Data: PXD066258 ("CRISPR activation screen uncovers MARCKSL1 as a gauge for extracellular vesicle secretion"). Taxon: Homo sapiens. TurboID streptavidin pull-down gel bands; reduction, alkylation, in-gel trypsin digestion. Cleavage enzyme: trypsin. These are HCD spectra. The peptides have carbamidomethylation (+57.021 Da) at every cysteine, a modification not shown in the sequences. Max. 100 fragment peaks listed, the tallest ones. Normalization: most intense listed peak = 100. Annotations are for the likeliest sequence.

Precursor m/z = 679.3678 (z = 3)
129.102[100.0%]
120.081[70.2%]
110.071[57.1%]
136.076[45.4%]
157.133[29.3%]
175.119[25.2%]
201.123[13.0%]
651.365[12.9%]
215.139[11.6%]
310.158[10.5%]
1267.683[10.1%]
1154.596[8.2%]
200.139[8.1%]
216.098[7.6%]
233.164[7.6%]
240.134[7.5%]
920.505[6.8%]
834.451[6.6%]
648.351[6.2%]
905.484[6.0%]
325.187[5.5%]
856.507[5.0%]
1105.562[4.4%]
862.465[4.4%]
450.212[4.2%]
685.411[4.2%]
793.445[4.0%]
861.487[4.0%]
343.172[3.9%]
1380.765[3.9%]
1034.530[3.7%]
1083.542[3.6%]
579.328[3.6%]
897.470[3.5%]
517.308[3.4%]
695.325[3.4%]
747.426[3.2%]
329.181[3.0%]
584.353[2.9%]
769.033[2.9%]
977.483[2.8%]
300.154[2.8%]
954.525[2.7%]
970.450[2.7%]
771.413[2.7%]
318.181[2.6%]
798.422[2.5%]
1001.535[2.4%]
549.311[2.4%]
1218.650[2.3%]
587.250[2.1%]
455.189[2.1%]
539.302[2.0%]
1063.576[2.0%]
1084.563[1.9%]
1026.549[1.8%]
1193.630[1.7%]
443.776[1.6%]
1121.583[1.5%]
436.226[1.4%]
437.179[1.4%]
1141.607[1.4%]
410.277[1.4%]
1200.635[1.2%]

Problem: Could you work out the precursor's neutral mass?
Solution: M = (m/z − 1.00728) × 3 = 2035.082 Da.

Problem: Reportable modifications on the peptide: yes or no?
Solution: Modifications to report: none.

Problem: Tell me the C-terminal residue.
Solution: That is tryptophan (W).

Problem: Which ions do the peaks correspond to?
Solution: imm(H) = 110.071, a2 = 157.133, y10 = 1267.683, y9 = 1154.596, internal-GAS = 216.098, y15²⁺ = 862.465, y5²⁺ = 343.172, y11 = 1380.765, y8 = 1083.542, internal-SQI = 329.181, y7 = 954.525, y2 = 318.181, y13²⁺ = 798.422

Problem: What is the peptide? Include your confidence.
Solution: ALQGASQIIAEIRETHLW
Match confidence: confident